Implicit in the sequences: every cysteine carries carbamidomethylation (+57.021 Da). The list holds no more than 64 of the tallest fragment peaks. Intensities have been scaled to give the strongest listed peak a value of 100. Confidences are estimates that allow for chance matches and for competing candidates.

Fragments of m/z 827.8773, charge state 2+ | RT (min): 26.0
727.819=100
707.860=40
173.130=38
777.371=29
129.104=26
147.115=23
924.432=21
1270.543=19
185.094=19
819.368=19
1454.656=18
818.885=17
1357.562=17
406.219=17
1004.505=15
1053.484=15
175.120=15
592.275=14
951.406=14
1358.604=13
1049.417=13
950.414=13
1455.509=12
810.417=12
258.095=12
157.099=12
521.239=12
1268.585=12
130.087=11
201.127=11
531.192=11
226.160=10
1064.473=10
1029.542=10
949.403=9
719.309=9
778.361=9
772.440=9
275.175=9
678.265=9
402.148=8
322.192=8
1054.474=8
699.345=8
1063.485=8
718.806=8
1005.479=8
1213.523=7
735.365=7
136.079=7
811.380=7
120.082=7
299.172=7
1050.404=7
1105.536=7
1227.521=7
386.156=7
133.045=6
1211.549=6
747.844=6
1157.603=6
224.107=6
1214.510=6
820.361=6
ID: SLPSGCEFGQADMQK
Confidence in the match: very strong, 99%
Competing matches: none
Modified residues: only the fixed ones | Elemental formula: C68H107N19O25S2 | Precursor error: +16.5 ppm | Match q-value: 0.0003 | Organism: Homo sapiens | Observed mass: 1653.740 Da
Interpreted peaks: y1 = 147.115, y2 = 275.175, y3 = 406.219, y4 = 521.239, y5 = 592.275, y7 = 777.371, y8 = 924.432, y9 = 1053.484, y10 = 1213.523, y11 = 1270.543, y12 = 1357.562, y13^2+ = 727.819, b2 = 201.127, b10 = 1063.485, y1-18 = 129.104, y1-17 = 130.087, y13-18^2+ = 718.806, y13-17^2+ = 719.309, a2 = 173.130, precursor-18^2+ = 818.885, precursor-17^2+ = 819.368, PSGC internal = 402.148, PSGCE internal = 531.192, PSGCEF internal = 678.265, imm. F = 120.082, imm. C(cam) = 133.045

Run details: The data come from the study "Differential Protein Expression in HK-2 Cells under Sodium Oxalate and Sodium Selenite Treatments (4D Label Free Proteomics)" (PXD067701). The material is from Homo sapiens. Proteins were cut into peptides with trypsin. Fragmentation was carried out by HCD, with Q Exactive as the instrument.